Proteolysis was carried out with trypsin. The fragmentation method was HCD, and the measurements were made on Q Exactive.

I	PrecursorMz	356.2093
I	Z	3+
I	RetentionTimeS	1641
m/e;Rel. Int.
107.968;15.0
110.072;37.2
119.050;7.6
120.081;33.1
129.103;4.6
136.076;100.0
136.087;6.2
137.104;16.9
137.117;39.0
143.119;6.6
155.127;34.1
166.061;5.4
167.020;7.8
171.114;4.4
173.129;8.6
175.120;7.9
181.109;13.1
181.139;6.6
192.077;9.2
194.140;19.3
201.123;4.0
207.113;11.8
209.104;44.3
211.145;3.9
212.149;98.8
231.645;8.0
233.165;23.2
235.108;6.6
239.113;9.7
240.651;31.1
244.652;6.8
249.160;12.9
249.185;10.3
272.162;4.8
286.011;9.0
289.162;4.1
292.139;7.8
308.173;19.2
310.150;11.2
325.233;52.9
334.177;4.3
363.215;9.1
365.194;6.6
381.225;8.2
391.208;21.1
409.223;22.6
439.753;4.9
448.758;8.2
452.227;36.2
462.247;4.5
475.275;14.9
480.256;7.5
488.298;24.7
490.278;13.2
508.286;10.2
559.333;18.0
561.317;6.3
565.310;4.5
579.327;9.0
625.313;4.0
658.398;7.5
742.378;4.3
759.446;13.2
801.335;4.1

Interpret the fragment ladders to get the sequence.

Precursor record: m/z 356.2093 | charge 3+ | neutral mass 1065.606 Da.

The y series is read from the C-terminus and starts from water plus a proton (19.018):
y1 155.127: +136.109 = K(+8.01)
y2 212.149: +57.022 = G
y3 325.233: +113.084 = L/I
y4 488.298: +163.065 = Y
y5 559.333: +71.035 = A
y6 658.398: +99.065 = V
y7 759.446: +101.048 = T
Beyond the last y ion, up to the whole peptide (MH+): 307.17 = a stretch of undetermined residues

b series, read from the N-terminus, beginning at a proton (1.007):
b2 171.114: +170.107 = a gap that fits A + V, or G + L/I (order open)
b3 308.173: +137.059 = H
b4 409.223: +101.050 = T
b5 508.286: +99.063 = V
b6 579.327: +71.041 = A
b7 742.378: +163.051 = Y
Last b -> MH+ - H2O (whole peptide): 306.22 = a stretch of undetermined residues

That gives [gap 170.107]HTVAYLGK[Label:13C(6)15N(2)]; these steps do not settle the rest. L stands for leucine or isoleucine, which have the same mass.

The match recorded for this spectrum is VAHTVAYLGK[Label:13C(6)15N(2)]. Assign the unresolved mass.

170.107 Da is VA, whose residues add up to 170.106.
Peptide mass: 1065.606 Da (calculated).

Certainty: 0.99
Interpreted peaks:
ion	m/z
immonium H	110.07
immonium Y	136.08
y1-H2O	137.12
a2	143.12
y1	155.13
b2	171.11
internal TV-CO	173.13
internal AH-CO	181.11
y2-H2O	194.14
internal TV	201.12
internal AY-CO	207.11
internal AH	209.10
y2	212.15
internal AY	235.11
internal HT	239.11
y4^2	244.65
internal TVA	272.16
internal AHT-H2O	292.14
b3	308.17
internal AHT	310.15
y3	325.23
internal VAY	334.18
a4	381.23
b4-H2O	391.21
b4	409.22
y8-H2O^2	439.75
y8^2	448.76
y9-H2O^2	475.28
y4	488.30
b5-H2O	490.28
b5	508.29
y5	559.33
b6-H2O	561.32
b6	579.33
y6	658.40
b7	742.38
y7	759.45